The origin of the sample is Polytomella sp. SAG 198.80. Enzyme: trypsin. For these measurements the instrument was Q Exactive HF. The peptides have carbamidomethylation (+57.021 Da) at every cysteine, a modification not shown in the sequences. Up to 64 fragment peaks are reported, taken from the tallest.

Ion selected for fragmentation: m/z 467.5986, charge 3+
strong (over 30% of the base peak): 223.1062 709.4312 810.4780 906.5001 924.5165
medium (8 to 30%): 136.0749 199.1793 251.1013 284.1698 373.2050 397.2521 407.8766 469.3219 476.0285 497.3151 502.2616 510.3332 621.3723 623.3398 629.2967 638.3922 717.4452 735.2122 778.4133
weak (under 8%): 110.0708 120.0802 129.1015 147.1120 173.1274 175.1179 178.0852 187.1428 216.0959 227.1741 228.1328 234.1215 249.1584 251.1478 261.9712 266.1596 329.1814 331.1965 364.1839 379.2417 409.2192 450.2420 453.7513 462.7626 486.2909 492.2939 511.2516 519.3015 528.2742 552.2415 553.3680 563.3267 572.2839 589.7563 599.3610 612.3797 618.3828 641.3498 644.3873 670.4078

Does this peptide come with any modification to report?
No modification to report.

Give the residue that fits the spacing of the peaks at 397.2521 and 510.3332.
They sit 113.0811 apart, and that matches leucine or isoleucine (L/I) (residue mass 113.0841).

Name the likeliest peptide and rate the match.
SYIINTAQLLHK [99%]

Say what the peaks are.
110.0708 is imm. H, 129.1015 is y1-H2O, 136.0749 is imm. Y, 147.1120 is y1, 199.1793 is internal II-CO, 216.0959 is internal NT, 223.1062 is a2, 227.1741 is internal II, 228.1328 is internal IN, 251.1013 is b2, 251.1478 is internal LH, 266.1596 is y2-H2O, 284.1698 is y2, 329.1814 is internal INT, 364.1839 is b3, 379.2417 is y3-H2O, 397.2521 is y3, 453.7513 is y8-H2O^2, 462.7626 is y8^2, 510.3332 is y4, 519.3015 is y9^2, 621.3723 is y5-NH3, 638.3922 is y5, 709.4312 is y6, 810.4780 is y7, 906.5001 is y8-H2O, 924.5165 is y8
Apparently also in the isolation window: RINLFEGYYAR (3+, m/z 467.91): 175.1179 is y1, 409.2192 is y3, 497.3151 is b4, 629.2967 is y5, 644.3873 is b5